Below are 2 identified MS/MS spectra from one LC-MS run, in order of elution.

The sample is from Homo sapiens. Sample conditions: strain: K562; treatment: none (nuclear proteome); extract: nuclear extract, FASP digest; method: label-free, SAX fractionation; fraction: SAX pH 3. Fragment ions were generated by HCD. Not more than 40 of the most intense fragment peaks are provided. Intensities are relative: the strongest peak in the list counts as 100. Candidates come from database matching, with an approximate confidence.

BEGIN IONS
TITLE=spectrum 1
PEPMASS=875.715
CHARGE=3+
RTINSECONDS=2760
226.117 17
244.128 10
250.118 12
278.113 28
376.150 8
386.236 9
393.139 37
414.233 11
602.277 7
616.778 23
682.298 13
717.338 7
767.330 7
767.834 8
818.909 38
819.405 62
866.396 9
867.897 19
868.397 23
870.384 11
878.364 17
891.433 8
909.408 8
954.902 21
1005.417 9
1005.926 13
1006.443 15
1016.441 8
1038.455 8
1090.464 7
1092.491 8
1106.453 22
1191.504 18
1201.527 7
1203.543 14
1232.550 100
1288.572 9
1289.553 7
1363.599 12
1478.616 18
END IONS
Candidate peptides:
1. DKGLSDTPYDSSASYEKENEMMK - fairly confident
Monoisotopic mass: 2624.1258 Da; Bond coverage: 8 of 22; Protein match: DNA-binding protein Ikaros (IKZF1, Q13422)
Annotation: 909.408 (y7), 1038.455 (y8), 1201.527 (y9), 767.330 (y13^2), 954.902 (y16^2), 1005.417 (y17^2), 1106.453 (y19^2), 1191.504 (y21^2), 244.128 (b2), 414.233 (b4), 717.338 (b7), 1092.491 (b10), 226.117 (b2-18), 386.236 (a4), 376.150 (int PYD), 767.834 (y13^2 isotope), 1005.926 (y17^2 isotope)

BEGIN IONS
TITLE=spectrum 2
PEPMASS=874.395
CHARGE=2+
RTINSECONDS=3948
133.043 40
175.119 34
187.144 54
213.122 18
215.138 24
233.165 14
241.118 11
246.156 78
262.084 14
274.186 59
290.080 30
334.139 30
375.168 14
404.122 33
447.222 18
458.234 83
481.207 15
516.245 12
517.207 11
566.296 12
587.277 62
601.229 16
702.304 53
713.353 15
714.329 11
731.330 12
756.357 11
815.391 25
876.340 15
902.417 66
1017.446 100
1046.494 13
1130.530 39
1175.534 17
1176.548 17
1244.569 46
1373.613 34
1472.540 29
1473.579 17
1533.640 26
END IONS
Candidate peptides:
1. TLC[+57.0215]ENLDSLDEPDAR - confident
Monoisotopic mass: 1746.7730 Da; Bond coverage: 12 of 14; Protein match: AP-2 complex subunit beta (AP2B1, P63010)
Annotation: 175.119 (y1), 246.156 (y2), 458.234 (y4), 587.277 (y5), 702.304 (y6), 815.391 (y7), 902.417 (y8), 1017.446 (y9), 1130.530 (y10), 1244.569 (y11), 1373.613 (y12), 1533.640 (y13), 215.138 (b2), 375.168 (b3), 731.330 (b6), 601.229 (b5-17), 187.144 (a2), 262.084 (int C[+57.0215]E-28), 290.080 (int C[+57.0215]E), 404.122 (int C[+57.0215]EN), 517.207 (int LC[+57.0215]EN), 133.043 (imm C(cam))